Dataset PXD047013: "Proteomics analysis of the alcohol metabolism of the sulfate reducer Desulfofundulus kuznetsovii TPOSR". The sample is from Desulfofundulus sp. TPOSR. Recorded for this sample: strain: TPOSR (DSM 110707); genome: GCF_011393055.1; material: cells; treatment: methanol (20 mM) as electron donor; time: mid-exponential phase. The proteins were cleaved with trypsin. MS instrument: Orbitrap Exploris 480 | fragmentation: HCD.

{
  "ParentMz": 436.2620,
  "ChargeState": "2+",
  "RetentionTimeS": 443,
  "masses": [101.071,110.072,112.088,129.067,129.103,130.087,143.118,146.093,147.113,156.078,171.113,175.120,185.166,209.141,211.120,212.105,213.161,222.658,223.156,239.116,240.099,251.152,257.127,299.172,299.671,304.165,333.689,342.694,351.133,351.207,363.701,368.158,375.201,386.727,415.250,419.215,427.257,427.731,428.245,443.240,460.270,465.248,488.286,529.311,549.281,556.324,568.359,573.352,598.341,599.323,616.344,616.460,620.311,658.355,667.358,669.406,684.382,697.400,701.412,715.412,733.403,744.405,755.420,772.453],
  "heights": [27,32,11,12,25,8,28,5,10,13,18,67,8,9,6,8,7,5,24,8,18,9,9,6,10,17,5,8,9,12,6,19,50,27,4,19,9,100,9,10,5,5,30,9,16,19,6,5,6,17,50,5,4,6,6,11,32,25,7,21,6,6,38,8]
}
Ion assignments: [(101.071, "immonium Q"), (112.088, "immonium R-NH3"), (143.118, "a2"), (171.113, "b2"), (175.120, "y1"), (299.172, "b3"), (304.165, "y2"), (342.694, "y5-NH3 2+"), (351.207, "y5 2+"), (386.727, "y6 2+"), (427.257, "prec-H2O 2+"), (443.240, "y3-NH3"), (460.270, "y3"), (556.324, "y4-NH3"), (568.359, "b5"), (573.352, "y4"), (669.406, "a6"), (684.382, "y5-NH3"), (697.400, "b6"), (701.412, "y5"), (755.420, "y6-NH3"), (772.453, "y6")]
Peptide matches:
* VAQLRER: 99%
Modified residues: none; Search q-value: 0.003; From protein: Bifunctional protein FolD (folD, A0A1M6I5N1); Position in protein: 23-29; Cleavage: one end was not made by the enzyme; Order taken from the database: none